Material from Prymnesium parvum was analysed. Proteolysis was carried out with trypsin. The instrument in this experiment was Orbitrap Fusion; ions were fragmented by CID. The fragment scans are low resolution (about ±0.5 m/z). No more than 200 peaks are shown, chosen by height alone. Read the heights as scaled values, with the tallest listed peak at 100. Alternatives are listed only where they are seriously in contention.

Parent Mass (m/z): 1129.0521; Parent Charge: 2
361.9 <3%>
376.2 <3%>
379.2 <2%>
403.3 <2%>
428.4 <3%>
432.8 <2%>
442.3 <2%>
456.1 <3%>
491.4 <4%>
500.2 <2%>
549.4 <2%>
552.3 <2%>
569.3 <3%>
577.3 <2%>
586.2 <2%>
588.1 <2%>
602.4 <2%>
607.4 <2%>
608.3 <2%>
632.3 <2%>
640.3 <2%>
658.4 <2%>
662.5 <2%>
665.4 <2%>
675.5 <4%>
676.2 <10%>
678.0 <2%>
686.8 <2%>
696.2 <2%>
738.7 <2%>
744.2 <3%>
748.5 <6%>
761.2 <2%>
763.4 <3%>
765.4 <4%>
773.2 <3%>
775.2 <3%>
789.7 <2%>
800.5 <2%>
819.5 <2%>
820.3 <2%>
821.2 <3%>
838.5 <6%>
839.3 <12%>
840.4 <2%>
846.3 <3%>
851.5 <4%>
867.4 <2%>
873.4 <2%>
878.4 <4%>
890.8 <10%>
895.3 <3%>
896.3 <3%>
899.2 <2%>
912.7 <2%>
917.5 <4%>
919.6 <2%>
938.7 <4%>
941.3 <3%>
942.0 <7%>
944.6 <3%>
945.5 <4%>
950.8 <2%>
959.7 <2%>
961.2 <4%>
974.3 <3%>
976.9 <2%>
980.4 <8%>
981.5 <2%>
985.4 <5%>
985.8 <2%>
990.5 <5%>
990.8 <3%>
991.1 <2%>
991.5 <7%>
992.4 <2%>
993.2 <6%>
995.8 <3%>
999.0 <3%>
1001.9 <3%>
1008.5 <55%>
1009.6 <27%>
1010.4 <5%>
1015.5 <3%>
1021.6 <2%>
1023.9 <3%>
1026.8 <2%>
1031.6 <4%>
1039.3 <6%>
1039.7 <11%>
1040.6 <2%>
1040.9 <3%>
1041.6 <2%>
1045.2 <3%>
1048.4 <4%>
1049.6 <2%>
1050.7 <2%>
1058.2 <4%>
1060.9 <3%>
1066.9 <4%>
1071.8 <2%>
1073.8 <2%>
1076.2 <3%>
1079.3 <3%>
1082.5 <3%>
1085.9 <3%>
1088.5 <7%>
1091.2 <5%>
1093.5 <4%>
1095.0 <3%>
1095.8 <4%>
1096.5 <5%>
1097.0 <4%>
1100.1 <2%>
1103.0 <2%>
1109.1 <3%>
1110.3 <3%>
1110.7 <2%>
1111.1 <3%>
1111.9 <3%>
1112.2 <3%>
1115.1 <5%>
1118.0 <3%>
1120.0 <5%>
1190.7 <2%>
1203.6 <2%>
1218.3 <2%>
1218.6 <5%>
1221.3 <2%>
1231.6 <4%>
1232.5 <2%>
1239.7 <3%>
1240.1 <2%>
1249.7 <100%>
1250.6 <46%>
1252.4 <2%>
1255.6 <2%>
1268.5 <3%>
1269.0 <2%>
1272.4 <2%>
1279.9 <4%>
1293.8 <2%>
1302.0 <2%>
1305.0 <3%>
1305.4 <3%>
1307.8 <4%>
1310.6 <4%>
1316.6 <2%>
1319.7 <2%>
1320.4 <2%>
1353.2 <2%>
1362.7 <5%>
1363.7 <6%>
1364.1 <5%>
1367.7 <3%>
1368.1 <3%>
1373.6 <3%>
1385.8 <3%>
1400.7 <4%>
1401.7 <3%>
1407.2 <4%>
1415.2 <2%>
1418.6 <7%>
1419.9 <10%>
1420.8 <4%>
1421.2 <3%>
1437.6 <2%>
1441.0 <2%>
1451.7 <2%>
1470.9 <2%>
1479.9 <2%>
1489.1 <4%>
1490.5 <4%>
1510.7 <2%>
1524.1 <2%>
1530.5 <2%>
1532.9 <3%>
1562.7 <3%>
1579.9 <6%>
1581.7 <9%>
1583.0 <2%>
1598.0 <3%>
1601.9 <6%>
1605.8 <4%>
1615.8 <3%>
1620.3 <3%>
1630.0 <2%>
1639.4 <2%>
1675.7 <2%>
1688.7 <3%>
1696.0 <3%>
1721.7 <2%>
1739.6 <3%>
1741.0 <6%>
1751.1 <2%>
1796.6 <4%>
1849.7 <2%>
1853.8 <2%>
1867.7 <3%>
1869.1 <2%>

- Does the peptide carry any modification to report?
  Yes. Modification list: oxidation on M3 and carbamidomethylation on C7.

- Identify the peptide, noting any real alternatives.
  * FLM[Oxidation]QAAC[Carbamidomethyl]GIPLTVYGTGGQTR [high]

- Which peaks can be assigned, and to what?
  607.4 (b5); 676.2 (y7); 838.5 (b7); 839.3 (y8); 840.4 (y8 13C); 867.4 (a8); 878.4 (b8-NH3); 895.3 (b8); 980.4 (a9); 990.5 (b9-H2O); 991.5 (b9-NH3); 992.4 (b9-NH3 13C); 1008.5 (b9); 1009.6 (b9 13C); 1039.7 (y10); 1040.6 (y10 13C); 1088.5 (b10-NH3); 1218.6 (b11); 1249.7 (y12); 1250.6 (y12 13C); 1319.7 (b12); 1362.7 (y13); 1400.7 (b13-H2O); 1419.9 (y14); 1420.8 (y14 13C); 1581.7 (b14)

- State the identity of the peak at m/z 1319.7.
  That's b12 at m/z 1319.7, in other words the first 12 residues (FLMQAACGIPLT), charge 1+.

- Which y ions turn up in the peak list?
  y7, y8, y10, y12, y13 and y14.

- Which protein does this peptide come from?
  NAD-dependent epimerase/dehydratase domain-containing protein (AB1Y20_016626, A0AB34ID10), residues 296 to 316.